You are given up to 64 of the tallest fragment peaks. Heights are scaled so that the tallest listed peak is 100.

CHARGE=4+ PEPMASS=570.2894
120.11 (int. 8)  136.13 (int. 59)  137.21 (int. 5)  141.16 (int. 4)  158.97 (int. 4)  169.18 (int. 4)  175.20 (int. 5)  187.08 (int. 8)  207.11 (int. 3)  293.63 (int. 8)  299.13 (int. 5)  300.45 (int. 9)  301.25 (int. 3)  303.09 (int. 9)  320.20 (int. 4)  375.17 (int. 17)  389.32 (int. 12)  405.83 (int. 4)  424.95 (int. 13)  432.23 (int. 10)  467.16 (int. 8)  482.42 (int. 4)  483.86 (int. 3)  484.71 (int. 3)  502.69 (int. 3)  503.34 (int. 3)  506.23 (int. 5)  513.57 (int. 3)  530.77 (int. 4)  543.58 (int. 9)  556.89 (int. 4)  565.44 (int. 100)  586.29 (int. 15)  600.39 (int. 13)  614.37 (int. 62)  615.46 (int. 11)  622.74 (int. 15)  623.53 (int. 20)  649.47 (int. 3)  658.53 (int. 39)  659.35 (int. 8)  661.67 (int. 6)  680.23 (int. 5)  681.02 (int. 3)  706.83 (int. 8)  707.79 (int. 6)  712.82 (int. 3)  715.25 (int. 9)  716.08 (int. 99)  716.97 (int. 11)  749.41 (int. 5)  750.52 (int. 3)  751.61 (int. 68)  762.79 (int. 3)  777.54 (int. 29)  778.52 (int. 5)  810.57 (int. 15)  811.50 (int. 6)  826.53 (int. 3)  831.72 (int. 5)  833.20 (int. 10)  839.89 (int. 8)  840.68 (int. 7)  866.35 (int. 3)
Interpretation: AARPAFYADADYRPLPAEGAR (0.99)
PTMs: none | Chemical formula: C102H152N30O30 | Monoisotopic mass: 2277.1291 Da | Mass error: -0.2 ppm | Intensity explained: 69% | Backbone bonds with an ion: 13 of 20 | Neutral mass: 2277.128 Da | Residues whose order the peaks leave open: A1-R3, P4-A5, A10-D11, Y12-R13, P14-L15, G19-A20
Annotation: y10++ (565.44), y13++ (716.08), y14++ (751.61), b6 (614.37), imm(Y) (136.13), y12++ (658.53), b7 (777.54), y8 (810.57), y6 (600.39), b8++ (424.95), b7++ (389.32), b6 M+1 (615.46), y15++ (833.20), y4 (432.23), y3 (303.09), imm(F) (120.11), b5 (467.16), y8 M+1 (811.50), b3 (299.13), b7 M+1 (778.52), y1 (175.20), y5 (503.34)

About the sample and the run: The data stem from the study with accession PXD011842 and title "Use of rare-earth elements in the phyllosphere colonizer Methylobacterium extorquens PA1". The origin of the sample is Methylorubrum extorquens PA1. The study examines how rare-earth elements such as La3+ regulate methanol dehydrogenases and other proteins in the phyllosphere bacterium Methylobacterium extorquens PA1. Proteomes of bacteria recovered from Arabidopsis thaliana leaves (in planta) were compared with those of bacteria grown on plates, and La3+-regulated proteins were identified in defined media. Conditions of this sample: strain: PA1; material: bacterial cells. Enzymatic digestion was performed using trypsin. Acquired on Orbitrap Fusion with HCD. MS2 resolution: low (0.5 m/z tolerance).